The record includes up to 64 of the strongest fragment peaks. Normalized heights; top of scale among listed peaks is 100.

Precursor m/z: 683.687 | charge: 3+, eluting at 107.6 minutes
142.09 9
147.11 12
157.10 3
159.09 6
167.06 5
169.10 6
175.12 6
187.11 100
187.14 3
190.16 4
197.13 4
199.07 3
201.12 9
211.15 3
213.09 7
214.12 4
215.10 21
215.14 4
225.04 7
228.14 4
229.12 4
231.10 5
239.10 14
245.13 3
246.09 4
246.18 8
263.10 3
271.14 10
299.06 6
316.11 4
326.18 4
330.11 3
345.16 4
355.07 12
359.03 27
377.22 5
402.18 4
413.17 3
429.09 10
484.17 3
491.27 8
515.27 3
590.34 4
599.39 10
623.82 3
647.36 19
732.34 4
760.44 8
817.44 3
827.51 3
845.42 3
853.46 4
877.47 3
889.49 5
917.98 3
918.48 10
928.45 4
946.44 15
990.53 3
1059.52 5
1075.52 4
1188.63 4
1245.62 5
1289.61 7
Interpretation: DVESMIRDITEIGVNMVK - firm
Chemical formula: C86H149N23O30S2
Share of listed intensity explained: 60%
Source protein: ATP-dependent protease ATPase subunit HslU (hslU, Q1PX11)
Protein positions: 97-114
Protein's organism: Kuenenia stuttgartiensis
Measured neutral mass: 2048.039 Da
Annotation: y1 = 147.11, GV internal = 157.10, a2 = 187.11, IT-CO internal = 187.14, IT-H2O internal = 197.13, VE-CO internal = 201.12, TE-H2O internal = 213.09, VN internal = 214.12, b2 = 215.10, IT internal = 215.14, VE internal = 229.12, TE internal = 231.10, MI internal = 245.13, NM internal = 246.09, y2 = 246.18, GVN internal = 271.14, VNM internal = 345.16, y3 = 377.22, GVNM internal = 402.18, b4-H2O = 413.17, y4 = 491.27, y5 = 590.34, y6 = 647.36, y7 = 760.44, y15++ = 853.46, y8 = 889.49, y16++ = 917.98, b8 = 946.44, y9 = 990.53, b9 = 1059.52, b11 = 1289.61

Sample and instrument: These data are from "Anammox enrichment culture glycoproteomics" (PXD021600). The study covers Candidatus Kuenenia stuttgartensis and Candidatus Brocadia sapporoensis. Bead-beating lysis, TCA precipitation, reduction/alkylation, trypsin digestion, HLB desalting, optional ZIC glycopeptide enrichment or in-gel digestion; nanoLC C18 on Q Exactive Plus, DDA top10 (MS2 17K or 140K resolution). Sample conditions: material: enrichment culture biomass. Proteins were digested with trypsin. Spectra were acquired by HCD fragmentation.